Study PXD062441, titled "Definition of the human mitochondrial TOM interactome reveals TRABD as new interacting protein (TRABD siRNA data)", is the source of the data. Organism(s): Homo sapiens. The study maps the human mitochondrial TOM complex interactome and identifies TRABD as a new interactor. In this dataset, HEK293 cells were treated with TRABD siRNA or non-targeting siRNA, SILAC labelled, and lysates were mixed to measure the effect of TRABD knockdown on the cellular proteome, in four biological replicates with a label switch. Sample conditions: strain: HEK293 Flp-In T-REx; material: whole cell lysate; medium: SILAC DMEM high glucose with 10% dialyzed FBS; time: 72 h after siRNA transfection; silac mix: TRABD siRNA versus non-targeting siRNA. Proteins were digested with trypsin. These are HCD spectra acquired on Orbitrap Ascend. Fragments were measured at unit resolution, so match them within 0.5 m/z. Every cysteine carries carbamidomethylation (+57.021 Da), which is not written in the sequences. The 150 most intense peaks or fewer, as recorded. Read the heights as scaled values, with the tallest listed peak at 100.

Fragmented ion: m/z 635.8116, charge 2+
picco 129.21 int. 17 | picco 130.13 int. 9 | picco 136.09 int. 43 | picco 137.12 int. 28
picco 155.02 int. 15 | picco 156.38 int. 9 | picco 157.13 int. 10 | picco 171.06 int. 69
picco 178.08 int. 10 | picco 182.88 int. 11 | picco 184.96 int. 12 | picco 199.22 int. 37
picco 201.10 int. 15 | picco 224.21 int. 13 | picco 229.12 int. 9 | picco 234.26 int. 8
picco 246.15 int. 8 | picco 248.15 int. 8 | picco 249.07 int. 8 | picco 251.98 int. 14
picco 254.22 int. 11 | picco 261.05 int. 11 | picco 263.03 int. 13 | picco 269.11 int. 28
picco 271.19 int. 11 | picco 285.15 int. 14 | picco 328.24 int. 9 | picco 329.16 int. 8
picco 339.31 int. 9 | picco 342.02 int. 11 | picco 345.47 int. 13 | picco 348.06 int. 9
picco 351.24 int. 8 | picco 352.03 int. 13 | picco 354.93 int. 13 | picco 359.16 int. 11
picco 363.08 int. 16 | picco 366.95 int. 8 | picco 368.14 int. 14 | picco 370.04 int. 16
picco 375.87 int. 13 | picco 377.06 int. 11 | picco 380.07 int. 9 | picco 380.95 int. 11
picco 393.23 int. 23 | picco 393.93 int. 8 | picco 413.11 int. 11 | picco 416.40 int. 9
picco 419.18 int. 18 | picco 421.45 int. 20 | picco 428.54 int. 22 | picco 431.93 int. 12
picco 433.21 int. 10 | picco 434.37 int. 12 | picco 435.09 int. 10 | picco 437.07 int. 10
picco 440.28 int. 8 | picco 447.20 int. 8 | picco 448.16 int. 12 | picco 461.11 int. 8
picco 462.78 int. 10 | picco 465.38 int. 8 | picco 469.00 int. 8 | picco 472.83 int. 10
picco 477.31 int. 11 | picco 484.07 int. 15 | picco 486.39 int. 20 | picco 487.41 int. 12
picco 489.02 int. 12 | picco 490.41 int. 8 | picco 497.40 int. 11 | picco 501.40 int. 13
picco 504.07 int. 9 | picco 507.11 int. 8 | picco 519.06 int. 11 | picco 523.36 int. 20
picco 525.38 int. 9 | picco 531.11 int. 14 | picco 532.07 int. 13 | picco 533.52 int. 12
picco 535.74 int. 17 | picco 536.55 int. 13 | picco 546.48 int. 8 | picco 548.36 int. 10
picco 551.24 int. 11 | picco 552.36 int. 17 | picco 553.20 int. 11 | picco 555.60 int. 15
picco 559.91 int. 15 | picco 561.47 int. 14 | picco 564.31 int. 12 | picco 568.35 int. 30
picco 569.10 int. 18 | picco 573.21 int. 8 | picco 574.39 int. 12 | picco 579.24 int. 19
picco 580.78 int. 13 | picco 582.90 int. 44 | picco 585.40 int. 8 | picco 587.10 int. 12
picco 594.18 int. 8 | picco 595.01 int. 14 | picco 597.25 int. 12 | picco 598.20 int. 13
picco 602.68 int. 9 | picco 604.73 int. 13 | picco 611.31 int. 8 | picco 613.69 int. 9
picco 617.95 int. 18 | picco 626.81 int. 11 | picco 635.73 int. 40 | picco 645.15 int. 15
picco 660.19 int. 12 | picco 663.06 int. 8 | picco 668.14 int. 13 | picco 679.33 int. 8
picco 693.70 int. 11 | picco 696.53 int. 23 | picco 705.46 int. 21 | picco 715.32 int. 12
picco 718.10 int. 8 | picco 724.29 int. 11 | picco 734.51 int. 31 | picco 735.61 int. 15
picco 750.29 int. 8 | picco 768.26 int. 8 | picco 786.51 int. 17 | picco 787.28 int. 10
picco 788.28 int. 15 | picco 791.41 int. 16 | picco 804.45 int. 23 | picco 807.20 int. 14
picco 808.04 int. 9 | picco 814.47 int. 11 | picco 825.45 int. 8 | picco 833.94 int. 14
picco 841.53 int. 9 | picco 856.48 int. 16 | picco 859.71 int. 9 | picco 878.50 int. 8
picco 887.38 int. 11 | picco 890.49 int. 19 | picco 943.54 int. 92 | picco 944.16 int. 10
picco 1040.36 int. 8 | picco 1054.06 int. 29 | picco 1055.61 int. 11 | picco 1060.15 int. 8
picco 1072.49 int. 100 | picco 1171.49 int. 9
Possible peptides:
1) VVESCQAEVNK[Label:13C(6)15N(2)] [0.99]
Chemical formula: C45[13C]6H87N13[15N]2O20S; Error: -2.2 ppm; Backbone bonds with an ion: 5 of 10; Source protein: BRISC complex subunit Abraxas 2 (ABRAXAS2, Q15018); Residues: 233-243; Taxon: Homo sapiens; Measured neutral mass: 1269.609 Da; Order not shown by the fragments: C5-Q6, E8-K11
Fragment assignments: 171.06 a2, 199.22 b2, 328.24 b3, 351.24 y3-NH3, 497.40 y4, 568.35 y5, 626.81 parent-H2O++, 679.33 y6-NH3, 856.48 y7, 943.54 y8, 1072.49 y9